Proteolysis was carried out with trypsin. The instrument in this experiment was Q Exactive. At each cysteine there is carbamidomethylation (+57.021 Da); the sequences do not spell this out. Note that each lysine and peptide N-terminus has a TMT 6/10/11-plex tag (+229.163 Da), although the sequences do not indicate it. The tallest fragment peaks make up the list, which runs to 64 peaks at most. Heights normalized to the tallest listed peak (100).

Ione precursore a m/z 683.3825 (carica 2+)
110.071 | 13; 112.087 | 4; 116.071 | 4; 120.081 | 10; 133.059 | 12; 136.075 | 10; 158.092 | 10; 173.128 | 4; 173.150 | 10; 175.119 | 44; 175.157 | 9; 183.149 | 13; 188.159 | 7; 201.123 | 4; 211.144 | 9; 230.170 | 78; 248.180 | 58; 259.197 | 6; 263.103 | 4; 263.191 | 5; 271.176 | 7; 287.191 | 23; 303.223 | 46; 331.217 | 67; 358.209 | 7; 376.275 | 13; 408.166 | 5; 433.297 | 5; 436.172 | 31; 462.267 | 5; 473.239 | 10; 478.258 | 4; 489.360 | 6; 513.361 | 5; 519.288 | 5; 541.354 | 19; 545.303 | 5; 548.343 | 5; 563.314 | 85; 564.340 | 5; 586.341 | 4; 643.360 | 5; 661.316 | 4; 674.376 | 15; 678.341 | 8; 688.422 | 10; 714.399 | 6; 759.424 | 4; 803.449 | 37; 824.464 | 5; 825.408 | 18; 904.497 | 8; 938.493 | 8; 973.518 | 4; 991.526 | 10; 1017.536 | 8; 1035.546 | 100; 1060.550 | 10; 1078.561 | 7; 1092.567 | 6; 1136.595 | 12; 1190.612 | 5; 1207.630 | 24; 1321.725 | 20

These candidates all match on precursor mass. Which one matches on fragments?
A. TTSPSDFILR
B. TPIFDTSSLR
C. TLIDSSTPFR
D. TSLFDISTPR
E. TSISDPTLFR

Candidate B, TPIFDTSSLR.

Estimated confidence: almost certain, 99%
Annotation: 112.087 -> immonium R-NH3, 120.081 -> immonium F, 158.092 -> y1-NH3, 173.128 -> SL-CO internal, 175.119 -> y1, 183.149 -> PI-CO internal, 201.123 -> SL internal, 211.144 -> PI internal, 230.170 -> tag ion, 263.103 -> FD internal, 271.176 -> y2-NH3, 303.223 -> a1, 331.217 -> b1, 358.209 -> y3-NH3, 462.267 -> y4, 473.239 -> PIFD internal, 513.361 -> a3, 541.354 -> b3, 545.303 -> y5-H2O, 563.314 -> y5, 661.316 -> y6-NH3, 674.376 -> parent-H2O^2, 678.341 -> y6, 688.422 -> b4, 803.449 -> b5, 825.408 -> y7, 904.497 -> b6, 938.493 -> y8, 973.518 -> b7-H2O, 991.526 -> b7, 1017.536 -> y9-H2O, 1035.546 -> y9, 1060.550 -> b8-H2O, 1078.561 -> b8